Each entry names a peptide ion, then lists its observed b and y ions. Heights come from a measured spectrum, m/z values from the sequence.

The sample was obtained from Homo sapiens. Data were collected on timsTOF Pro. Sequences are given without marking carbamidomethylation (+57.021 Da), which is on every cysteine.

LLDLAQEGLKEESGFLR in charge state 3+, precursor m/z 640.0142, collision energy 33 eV
342.202 67 b3
419.209 67 y7^2+
526.324 45 b5
579.325 73 y5
632.830 84 y11^2+
696.859 62 y12^2+
708.367 55 y6
732.378 77 y13^2+
788.920 70 y14^2+
837.410 34 y7
840.446 19 b8
846.434 100 y15^2+
872.462 19 b16^2+
902.976 67 y16^2+
965.505 38 y8
1081.625 68 b10
1135.611 61 y10
1264.653 32 y11
1392.712 44 y12
1463.749 16 y13

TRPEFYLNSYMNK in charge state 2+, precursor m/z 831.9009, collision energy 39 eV
258.156 47 b2
261.156 37 y2
392.196 38 y3
484.251 27 b4
555.260 45 y4
631.320 93 b5
642.292 44 y5
756.334 11 y6
794.383 72 b6
869.419 36 y7
907.467 50 b7
1021.510 48 b8
1032.482 40 y8
1108.542 100 b9
1179.550 45 y9
1271.605 68 b10
1402.646 14 b11
1405.646 24 y11
1516.689 32 b12

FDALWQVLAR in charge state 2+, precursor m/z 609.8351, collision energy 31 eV
334.140 49 b3
359.240 22 y3
447.224 65 b4
458.309 57 y4
586.367 61 y5
633.303 6 b5
761.362 29 b6
772.446 100 y6
860.430 19 b7
885.531 54 y7
956.568 51 y8
1071.595 25 y9